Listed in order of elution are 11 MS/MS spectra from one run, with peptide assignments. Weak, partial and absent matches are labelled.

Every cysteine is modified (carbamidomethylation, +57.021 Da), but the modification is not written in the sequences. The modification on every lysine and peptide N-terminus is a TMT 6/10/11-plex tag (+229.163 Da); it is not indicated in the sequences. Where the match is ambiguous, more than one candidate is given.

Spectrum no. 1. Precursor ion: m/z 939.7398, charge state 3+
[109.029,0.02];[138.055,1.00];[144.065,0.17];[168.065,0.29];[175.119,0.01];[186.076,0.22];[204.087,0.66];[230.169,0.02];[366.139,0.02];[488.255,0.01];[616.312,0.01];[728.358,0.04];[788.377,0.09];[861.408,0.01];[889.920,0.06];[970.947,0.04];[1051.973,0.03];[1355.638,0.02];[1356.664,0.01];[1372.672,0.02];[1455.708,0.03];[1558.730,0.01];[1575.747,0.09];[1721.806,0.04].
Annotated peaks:
  138.055 HexNAc fragment oxonium
  144.065 HexNAc fragment oxonium
  168.065 HexNAc-2H2O oxonium
  175.119 y1
  186.076 HexNAc-H2O oxonium
  204.087 HexNAc oxonium
  230.169 tag ion
  366.139 HexHexNAc oxonium
  488.255 b2
  616.312 b3
  788.377 Y1++
  861.408 Y1+Fuc++
  889.920 Y2++
  970.947 Y3++
  1051.973 Y4++
  1372.672 Y0
  1575.747 Y1
  1721.806 Y1+Fuc
Best candidate: EEQFN[+1444.5339]GTYR (prob. 0.90)
Formula: C113[13C]4H182N19[15N]O59
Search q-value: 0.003

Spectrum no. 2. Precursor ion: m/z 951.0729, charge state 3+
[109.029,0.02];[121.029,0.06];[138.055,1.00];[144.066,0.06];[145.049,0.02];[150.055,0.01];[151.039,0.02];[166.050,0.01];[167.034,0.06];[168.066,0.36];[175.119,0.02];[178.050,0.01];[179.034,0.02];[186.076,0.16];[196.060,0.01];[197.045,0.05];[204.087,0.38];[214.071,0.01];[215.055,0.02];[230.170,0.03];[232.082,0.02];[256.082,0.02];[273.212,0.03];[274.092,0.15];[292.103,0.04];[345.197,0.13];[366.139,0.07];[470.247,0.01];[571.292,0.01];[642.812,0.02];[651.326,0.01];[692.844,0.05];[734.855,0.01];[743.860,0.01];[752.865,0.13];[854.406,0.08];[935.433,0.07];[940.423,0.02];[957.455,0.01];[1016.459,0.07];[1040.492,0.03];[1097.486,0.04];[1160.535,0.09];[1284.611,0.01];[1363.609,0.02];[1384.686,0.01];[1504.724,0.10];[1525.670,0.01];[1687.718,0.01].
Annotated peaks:
  138.055 HexNAc fragment oxonium
  144.066 HexNAc fragment oxonium
  168.066 HexNAc-2H2O oxonium
  175.119 y1
  186.076 HexNAc-H2O oxonium
  204.087 HexNAc oxonium
  230.170 tag ion
  274.092 NeuAc-H2O oxonium
  292.103 NeuAc oxonium
  345.197 b1
  366.139 HexHexNAc oxonium
  470.247 y4
  571.292 b3
  651.326 Y0++
  752.865 Y1++
  854.406 Y2++
  935.433 Y3++
  940.423 y8-NH3
  957.455 y8
  1016.459 Y4++
  1097.486 Y5++
  1504.724 Y1
Best candidate: DPEFN[+1548.5448]HSAR at M+1 (prob. 0.90)
Formula: C112[13C]4H181N20[15N]O61
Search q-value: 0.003

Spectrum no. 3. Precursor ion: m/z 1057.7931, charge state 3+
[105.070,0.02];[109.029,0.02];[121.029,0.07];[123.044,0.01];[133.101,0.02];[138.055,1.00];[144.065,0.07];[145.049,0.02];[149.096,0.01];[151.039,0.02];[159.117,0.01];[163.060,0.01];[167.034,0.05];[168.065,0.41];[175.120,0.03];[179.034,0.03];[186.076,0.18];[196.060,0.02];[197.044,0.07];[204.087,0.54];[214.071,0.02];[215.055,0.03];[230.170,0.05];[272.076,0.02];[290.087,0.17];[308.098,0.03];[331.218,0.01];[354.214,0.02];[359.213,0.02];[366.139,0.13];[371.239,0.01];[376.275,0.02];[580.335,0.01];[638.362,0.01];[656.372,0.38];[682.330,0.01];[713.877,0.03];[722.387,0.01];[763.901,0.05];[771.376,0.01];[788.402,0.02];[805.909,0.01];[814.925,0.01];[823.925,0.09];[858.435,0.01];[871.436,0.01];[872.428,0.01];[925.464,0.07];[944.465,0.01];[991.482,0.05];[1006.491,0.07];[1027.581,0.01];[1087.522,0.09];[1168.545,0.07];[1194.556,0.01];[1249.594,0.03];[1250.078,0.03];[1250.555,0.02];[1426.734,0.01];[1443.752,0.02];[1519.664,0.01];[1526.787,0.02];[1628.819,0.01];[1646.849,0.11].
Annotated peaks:
  138.055 HexNAc fragment oxonium
  144.065 HexNAc fragment oxonium
  168.065 HexNAc-2H2O oxonium
  175.120 y1
  186.076 HexNAc-H2O oxonium
  204.087 HexNAc oxonium
  230.170 tag ion
  290.087 NeuGc-H2O oxonium
  308.098 NeuGc oxonium
  331.218 a1
  354.214 y3-NH3
  359.213 b1
  366.139 HexHexNAc oxonium
  371.239 y3
  638.362 y6-H2O
  656.372 y6
  722.387 Y0++
  771.376 b5-NH3
  788.402 b5
  823.925 Y1++
  858.435 y8
  925.464 Y2++
  1006.491 Y3++
  1087.522 Y4++
  1168.545 Y5++
  1443.752 Y0
  1646.849 Y1
Best candidate: EN[+1726.5926]ISDPTSPVR at M+1 (prob. 0.90)
Formula: C123[13C]4H209N20[15N]O71
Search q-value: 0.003

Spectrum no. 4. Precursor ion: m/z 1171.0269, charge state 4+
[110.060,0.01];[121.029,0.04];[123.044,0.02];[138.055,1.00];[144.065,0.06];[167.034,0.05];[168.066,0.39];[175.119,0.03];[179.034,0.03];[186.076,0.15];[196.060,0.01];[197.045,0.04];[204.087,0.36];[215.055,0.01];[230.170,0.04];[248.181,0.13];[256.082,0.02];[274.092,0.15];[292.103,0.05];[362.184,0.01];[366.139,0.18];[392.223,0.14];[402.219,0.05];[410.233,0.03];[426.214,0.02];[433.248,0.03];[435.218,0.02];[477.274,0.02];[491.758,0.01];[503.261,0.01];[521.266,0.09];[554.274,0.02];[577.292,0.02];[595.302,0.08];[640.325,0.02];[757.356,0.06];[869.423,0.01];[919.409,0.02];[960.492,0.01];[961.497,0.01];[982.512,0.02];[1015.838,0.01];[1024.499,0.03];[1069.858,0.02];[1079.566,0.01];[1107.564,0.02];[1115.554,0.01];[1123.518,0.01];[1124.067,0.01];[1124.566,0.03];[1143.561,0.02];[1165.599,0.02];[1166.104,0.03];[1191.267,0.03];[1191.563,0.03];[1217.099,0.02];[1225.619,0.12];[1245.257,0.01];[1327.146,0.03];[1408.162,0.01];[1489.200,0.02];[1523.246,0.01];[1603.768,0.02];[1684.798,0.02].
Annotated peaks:
  138.055 HexNAc fragment oxonium
  144.065 HexNAc fragment oxonium
  168.066 HexNAc-2H2O oxonium
  175.119 y1
  186.076 HexNAc-H2O oxonium
  204.087 HexNAc oxonium
  230.170 tag ion
  274.092 NeuAc-H2O oxonium
  292.103 NeuAc oxonium
  362.184 b5-H2O++
  366.139 HexHexNAc oxonium
  402.219 b2
  426.214 b6-H2O++
  435.218 b6++
  491.758 b7++
  503.261 b3
  640.325 b4
  869.423 b6
  982.512 b7
  1124.067 Y0++
  1225.619 Y1++
  1327.146 Y2++
  1408.162 Y3++
  1489.200 Y4++
Best candidate: GDTHTQIMQGLGFNLTER carrying about 2434 Da of N-glycan of unsettled composition (prob. 0.90)

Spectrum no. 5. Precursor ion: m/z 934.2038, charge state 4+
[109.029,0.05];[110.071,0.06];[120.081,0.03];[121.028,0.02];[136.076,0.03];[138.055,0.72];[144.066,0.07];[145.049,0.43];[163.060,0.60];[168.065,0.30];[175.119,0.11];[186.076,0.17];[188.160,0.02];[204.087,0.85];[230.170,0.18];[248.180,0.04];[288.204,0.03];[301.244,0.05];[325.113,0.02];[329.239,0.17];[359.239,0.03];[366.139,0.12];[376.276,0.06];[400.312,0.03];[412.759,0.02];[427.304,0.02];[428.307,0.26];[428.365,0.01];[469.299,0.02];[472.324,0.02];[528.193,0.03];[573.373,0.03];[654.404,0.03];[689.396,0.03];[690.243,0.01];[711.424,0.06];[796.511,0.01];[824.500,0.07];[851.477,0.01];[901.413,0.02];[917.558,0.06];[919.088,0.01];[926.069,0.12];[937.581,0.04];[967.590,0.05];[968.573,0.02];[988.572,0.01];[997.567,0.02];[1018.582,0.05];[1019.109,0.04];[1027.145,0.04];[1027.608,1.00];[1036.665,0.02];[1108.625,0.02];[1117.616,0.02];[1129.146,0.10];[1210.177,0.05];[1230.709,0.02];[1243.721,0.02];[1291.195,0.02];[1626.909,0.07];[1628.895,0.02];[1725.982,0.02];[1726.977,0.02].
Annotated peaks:
  138.055 HexNAc fragment oxonium
  144.066 HexNAc fragment oxonium
  168.065 HexNAc-2H2O oxonium
  175.119 y1
  186.076 HexNAc-H2O oxonium
  204.087 HexNAc oxonium
  230.170 tag ion
  288.204 y2
  301.244 a1
  329.239 b1
  359.239 y3
  366.139 HexHexNAc oxonium
  400.312 a2
  428.307 b2
  472.324 y4
  528.193 Hex2HexNAc oxonium
  573.373 y5
  654.404 b4
  711.424 b5
  796.511 a6
  824.500 b6
  926.069 Y0++
  937.581 b7
  1036.665 b8
  1129.146 Y2++
  1210.177 Y3++
  1291.195 Y4++
Best candidate: VVPEGILVNQTLAIR carrying about 1882 Da of N-glycan of unsettled composition, taking the precursor as the M+1 isotope peak (prob. 0.90)

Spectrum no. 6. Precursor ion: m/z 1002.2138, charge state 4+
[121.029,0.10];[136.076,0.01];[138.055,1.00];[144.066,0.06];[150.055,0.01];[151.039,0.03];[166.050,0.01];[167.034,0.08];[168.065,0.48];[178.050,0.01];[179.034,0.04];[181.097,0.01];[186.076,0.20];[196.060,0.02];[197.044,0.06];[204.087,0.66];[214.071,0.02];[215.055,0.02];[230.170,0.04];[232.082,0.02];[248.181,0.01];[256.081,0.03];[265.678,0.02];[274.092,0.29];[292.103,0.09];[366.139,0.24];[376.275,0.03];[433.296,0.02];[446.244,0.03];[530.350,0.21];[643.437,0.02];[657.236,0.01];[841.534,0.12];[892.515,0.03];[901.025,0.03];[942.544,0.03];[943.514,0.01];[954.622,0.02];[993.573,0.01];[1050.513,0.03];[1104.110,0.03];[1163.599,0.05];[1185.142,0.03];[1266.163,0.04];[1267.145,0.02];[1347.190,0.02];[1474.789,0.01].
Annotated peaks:
  138.055 HexNAc fragment oxonium
  144.066 HexNAc fragment oxonium
  168.065 HexNAc-2H2O oxonium
  186.076 HexNAc-H2O oxonium
  204.087 HexNAc oxonium
  230.170 tag ion
  265.678 y3++
  274.092 NeuAc-H2O oxonium
  292.103 NeuAc oxonium
  366.139 HexHexNAc oxonium
  376.275 y1
  433.296 y2
  446.244 b2
  530.350 y3
  643.437 y4
  657.236 HexHexNAcNeuAc oxonium
  841.534 y6
  901.025 Y0++
  954.622 y7
  1104.110 Y2++
  1185.142 Y3++
  1266.163 Y4++
  1347.190 Y5++
Best candidate: TDN[+2204.7724]STVIPTLPGK (prob. 0.90)
Formula: C158[13C]8H275N23[15N]2O86
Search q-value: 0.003

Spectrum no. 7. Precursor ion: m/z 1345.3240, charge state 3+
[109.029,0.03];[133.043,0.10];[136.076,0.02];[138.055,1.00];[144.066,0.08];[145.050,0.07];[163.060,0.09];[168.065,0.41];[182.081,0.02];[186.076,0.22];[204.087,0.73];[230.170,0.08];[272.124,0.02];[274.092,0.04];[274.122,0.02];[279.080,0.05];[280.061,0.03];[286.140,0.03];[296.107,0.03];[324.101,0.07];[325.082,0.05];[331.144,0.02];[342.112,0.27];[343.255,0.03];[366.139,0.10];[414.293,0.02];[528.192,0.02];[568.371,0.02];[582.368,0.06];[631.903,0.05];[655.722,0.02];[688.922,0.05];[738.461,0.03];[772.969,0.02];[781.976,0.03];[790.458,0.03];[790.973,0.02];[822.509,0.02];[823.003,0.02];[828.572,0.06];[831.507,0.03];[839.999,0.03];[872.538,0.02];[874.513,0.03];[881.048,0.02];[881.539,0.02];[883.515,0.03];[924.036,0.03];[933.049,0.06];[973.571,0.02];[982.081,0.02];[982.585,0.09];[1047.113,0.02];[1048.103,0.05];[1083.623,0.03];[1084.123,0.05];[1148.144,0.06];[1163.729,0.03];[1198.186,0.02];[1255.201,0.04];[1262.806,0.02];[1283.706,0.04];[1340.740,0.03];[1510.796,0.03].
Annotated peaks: none
Best candidate: unassigned

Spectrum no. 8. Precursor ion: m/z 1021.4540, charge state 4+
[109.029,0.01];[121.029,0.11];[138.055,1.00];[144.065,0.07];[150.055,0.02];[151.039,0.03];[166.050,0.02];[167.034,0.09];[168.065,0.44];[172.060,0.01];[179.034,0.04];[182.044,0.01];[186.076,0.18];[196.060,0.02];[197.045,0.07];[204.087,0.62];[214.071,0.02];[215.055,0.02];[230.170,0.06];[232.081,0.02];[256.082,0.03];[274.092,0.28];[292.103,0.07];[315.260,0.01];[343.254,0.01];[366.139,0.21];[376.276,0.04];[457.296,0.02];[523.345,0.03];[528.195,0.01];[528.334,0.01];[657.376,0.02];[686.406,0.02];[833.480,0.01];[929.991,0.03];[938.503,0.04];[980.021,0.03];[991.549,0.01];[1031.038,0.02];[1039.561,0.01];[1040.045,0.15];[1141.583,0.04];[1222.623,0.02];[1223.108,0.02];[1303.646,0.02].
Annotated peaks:
  138.055 HexNAc fragment oxonium
  144.065 HexNAc fragment oxonium
  168.065 HexNAc-2H2O oxonium
  186.076 HexNAc-H2O oxonium
  204.087 HexNAc oxonium
  230.170 tag ion
  274.092 NeuAc-H2O oxonium
  292.103 NeuAc oxonium
  315.260 a1
  343.254 b1
  366.139 HexHexNAc oxonium
  376.276 y1
  457.296 b2
  523.345 y2
  528.195 Hex2HexNAc oxonium
  528.334 b3
  657.376 b4
  686.406 y3
  833.480 y4
  938.503 Y0++
  991.549 y6
  1040.045 Y1++
  1141.583 Y2++
  1303.646 Y4++
Best candidate: LNAENN[+2204.7724]GTFYFK at M+2 (prob. 0.90)
Formula: C165[13C]8H268N24[15N]2O85
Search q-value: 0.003

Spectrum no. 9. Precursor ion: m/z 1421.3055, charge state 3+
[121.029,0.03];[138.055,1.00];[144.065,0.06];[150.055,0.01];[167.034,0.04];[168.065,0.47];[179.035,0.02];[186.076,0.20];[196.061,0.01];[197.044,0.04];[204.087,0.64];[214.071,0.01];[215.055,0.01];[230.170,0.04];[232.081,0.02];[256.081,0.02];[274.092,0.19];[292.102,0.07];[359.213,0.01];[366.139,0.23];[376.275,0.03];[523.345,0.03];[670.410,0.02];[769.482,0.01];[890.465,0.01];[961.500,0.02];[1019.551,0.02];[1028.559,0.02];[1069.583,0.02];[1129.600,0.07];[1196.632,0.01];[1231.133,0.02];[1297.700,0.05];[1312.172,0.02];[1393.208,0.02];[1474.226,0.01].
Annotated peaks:
  138.055 HexNAc fragment oxonium
  144.065 HexNAc fragment oxonium
  168.065 HexNAc-2H2O oxonium
  186.076 HexNAc-H2O oxonium
  204.087 HexNAc oxonium
  230.170 tag ion
  274.092 NeuAc-H2O oxonium
  292.102 NeuAc oxonium
  359.213 b1
  366.139 HexHexNAc oxonium
  376.275 y1
  523.345 y2
  670.410 y3
  769.482 y4
  1129.600 Y1++
  1231.133 Y2++
  1297.700 y10
  1312.172 Y3++
  1474.226 Y5++
Best candidate: EN[+2204.7724]LTAPGSASEVFFK at M+2 (prob. 0.90)
Formula: C172[13C]8H285N25[15N]2O89
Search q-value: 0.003

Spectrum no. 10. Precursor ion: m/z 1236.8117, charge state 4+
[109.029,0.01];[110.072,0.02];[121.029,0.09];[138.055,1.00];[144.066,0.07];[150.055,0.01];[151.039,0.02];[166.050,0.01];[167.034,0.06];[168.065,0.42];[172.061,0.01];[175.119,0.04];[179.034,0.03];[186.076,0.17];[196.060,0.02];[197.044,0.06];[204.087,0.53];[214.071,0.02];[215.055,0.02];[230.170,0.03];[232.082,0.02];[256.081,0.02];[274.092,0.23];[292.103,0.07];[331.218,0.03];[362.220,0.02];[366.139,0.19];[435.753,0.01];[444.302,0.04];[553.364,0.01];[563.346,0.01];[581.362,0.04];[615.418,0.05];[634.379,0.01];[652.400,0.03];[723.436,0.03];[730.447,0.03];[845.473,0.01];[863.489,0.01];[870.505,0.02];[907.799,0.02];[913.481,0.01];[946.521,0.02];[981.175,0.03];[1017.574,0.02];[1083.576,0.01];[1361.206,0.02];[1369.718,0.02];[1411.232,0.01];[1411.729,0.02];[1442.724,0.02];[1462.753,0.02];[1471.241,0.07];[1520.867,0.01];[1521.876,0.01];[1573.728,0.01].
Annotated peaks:
  110.072 immonium H
  138.055 HexNAc fragment oxonium
  144.066 HexNAc fragment oxonium
  168.065 HexNAc-2H2O oxonium
  175.119 y1
  186.076 HexNAc-H2O oxonium
  204.087 HexNAc oxonium
  230.170 tag ion
  274.092 NeuAc-H2O oxonium
  292.103 NeuAc oxonium
  331.218 b1
  362.220 b5++
  366.139 HexHexNAc oxonium
  435.753 b6++
  444.302 b2
  553.364 a3
  563.346 b3-H2O
  581.362 b3
  615.418 y5
  652.400 b4
  723.436 b5
  730.447 y6
  845.473 y7
  870.505 b6
  913.481 Y0+++
  946.521 y8
  981.175 Y1+++
  1017.574 b7
  1083.576 y9
  1369.718 Y0++
  1411.729 y12
  1442.724 b10
  1471.241 Y1++
Best candidate: TIHAAFFYFDVNHTDDTILLR with an N-glycan of about 2206 Da, composition not settled (prob. 0.90)

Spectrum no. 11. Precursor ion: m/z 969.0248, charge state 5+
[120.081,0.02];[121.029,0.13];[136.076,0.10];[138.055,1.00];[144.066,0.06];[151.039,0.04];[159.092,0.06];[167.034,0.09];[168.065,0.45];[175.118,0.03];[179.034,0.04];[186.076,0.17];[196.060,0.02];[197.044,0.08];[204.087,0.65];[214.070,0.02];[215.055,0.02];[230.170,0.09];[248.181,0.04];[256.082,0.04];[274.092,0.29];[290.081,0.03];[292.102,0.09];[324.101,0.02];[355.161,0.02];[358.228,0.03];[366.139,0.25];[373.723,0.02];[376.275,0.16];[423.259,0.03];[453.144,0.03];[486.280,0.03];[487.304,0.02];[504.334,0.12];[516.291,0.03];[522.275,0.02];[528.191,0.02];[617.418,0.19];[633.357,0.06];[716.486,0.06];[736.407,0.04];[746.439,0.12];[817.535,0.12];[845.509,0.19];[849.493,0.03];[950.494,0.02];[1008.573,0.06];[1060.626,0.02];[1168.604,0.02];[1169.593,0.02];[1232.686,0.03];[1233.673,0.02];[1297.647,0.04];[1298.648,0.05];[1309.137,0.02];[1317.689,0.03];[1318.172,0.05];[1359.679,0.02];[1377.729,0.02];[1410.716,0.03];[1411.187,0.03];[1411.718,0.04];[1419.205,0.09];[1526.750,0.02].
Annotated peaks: none
Best candidate: none found

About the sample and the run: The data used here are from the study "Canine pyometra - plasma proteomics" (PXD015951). The biological source of the sample is Canis lupus familiaris. Conditions of this sample: material: blood plasma. Digestion enzyme: trypsin. Spectrometer: Q Exactive Plus.